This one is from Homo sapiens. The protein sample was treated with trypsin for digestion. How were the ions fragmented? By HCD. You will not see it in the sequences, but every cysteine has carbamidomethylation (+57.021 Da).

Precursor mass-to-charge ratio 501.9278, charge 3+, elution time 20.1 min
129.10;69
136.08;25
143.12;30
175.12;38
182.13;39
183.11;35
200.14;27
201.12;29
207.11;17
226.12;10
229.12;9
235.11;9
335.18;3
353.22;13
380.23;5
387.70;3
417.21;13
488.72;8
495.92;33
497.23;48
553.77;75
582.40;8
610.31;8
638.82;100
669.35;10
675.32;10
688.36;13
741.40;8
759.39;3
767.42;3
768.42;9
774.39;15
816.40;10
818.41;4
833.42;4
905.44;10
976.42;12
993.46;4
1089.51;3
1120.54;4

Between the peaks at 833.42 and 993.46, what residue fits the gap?
The observed gap, 160.04, agrees with the residue mass of cysteine (C) with carbamidomethylation, 160.03.

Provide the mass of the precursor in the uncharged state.
The value is 1502.762 Da, the product of (m/z − 1.00728) and 3.

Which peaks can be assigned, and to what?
{"175.12": "y1", "833.42": "y7", "417.21": "y7(2+)", "993.46": "y8", "497.23": "y8(2+)", "553.77": "y9(2+)", "610.31": "y10(2+)", "638.82": "y11(2+)", "688.36": "y12(2+)", "816.40": "y7-NH3", "976.42": "y8-NH3", "488.72": "y8-NH3(2+)", "1089.51": "y9-NH3", "380.23": "b4-H2O", "200.14": "a2", "495.92": "p-H2O(3+)"}

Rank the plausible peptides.
QVGIICGQESTRR
Confidence: 99%

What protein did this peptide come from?
TGF-beta-activated kinase 1 and MAP3K7-binding protein 1 (TAB1, Q15750), residues 230 to 242.

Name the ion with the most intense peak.
The peak at m/z 638.82 is the ion y11(2+), which here means the last 11 residues (GIICGQESTRR), charge 2+.